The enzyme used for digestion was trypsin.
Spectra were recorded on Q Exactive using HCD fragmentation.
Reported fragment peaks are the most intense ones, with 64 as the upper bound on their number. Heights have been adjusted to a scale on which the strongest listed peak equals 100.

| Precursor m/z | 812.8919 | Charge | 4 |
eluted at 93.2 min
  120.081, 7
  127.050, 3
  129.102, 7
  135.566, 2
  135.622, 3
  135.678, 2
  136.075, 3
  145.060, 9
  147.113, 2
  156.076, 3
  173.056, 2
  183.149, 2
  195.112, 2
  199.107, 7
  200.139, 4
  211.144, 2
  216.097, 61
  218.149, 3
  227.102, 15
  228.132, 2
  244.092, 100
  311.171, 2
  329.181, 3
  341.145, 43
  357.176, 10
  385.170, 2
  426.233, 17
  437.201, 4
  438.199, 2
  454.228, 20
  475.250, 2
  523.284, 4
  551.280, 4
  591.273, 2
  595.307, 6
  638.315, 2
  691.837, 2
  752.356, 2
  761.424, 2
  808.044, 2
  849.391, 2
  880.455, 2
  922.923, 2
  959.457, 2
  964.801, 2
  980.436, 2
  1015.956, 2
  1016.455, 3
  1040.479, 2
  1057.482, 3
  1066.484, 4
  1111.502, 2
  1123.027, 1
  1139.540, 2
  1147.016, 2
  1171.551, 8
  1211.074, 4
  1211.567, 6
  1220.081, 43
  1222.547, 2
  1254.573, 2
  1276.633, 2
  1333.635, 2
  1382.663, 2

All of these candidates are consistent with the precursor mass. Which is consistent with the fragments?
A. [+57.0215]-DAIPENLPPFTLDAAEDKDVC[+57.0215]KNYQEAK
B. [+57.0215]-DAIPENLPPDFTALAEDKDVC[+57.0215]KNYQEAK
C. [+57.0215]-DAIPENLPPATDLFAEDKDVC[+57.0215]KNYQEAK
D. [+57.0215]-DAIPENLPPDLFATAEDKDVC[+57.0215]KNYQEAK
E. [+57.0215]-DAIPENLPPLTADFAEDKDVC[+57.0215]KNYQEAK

E.

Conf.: high
Annotated peaks: {"244.092": "b2", "216.097": "a2", "341.145": "int. PEN", "1220.081": "y21++", "454.228": "b4", "426.233": "a4", "227.102": "int. PE", "357.176": "b3", "145.060": "a1", "1171.551": "y20++", "129.102": "y1-H2O", "120.081": "F immonium", "199.107": "int. PE-CO", "1211.567": "y21-NH3++", "595.307": "int. PPLTAD", "551.280": "int. PENLP", "200.139": "y2-H2O", "1066.484": "y18++", "1211.074": "y21-H2O++", "1057.482": "y18-H2O++", "329.181": "a3", "136.075": "Y immonium", "1016.455": "y17++ iso1", "218.149": "y2", "752.356": "y6", "922.923": "y15++", "1139.540": "y9", "147.113": "y1", "980.436": "y16++", "1382.663": "y11", "1040.479": "y8", "691.837": "y11++", "183.149": "int. IP-CO", "173.056": "b1", "195.112": "int. PP", "1015.956": "y17++", "211.144": "int. IP", "964.801": "y25+++", "228.132": "int. NL", "1276.633": "y22++", "849.391": "y14++", "1254.573": "y10", "475.250": "y4", "880.455": "y7", "1333.635": "y23++", "638.315": "y5", "1123.027": "y19++"}